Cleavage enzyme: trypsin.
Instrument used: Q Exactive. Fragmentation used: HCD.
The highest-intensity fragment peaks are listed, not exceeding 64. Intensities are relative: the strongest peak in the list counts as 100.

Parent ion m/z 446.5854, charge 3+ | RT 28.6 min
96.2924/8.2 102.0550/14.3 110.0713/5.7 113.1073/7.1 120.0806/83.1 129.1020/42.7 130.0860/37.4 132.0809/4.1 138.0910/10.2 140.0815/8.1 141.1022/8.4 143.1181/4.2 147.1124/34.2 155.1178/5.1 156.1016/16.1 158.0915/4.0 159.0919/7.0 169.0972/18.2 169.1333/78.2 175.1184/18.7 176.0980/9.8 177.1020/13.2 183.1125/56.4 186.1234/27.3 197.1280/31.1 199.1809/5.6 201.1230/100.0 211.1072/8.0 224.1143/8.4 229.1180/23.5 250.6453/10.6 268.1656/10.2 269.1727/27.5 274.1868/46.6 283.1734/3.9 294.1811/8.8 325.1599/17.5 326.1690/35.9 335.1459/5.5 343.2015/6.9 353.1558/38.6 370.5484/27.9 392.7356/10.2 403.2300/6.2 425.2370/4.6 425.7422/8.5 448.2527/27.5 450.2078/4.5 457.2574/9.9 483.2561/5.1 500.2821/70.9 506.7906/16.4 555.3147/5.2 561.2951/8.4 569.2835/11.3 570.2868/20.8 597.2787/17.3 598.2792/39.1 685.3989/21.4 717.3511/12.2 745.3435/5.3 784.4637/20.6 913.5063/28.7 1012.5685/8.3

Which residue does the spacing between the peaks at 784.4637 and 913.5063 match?
A gap of 129.0426 fits glutamate (E), residue mass 129.0426.

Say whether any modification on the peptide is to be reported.
Yes. Reportable: carbamidomethylation on K7.

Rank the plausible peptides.
1. EVPVEVK[Carbamidomethyl]PEVR (90%)

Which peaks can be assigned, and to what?
a1 102.0550 | y1-NH3 158.0915 | y1 175.1184 | a2 201.1230 | b2-H2O 211.1072 | b2 229.1180 | y4^2 250.6453 | y2 274.1868 | b3 326.1690 | y5^2 343.2015 | y9^3 370.5484 | y6^2 392.7356 | y3 403.2300 | b4 425.2370 | y7-H2O^2 448.2527 | y7^2 457.2574 | y4-NH3 483.2561 | y4 500.2821 | y8^2 506.7906 | y9^2 555.3147 | y5 685.3989 | y6 784.4637 | y7 913.5063 | y8 1012.5685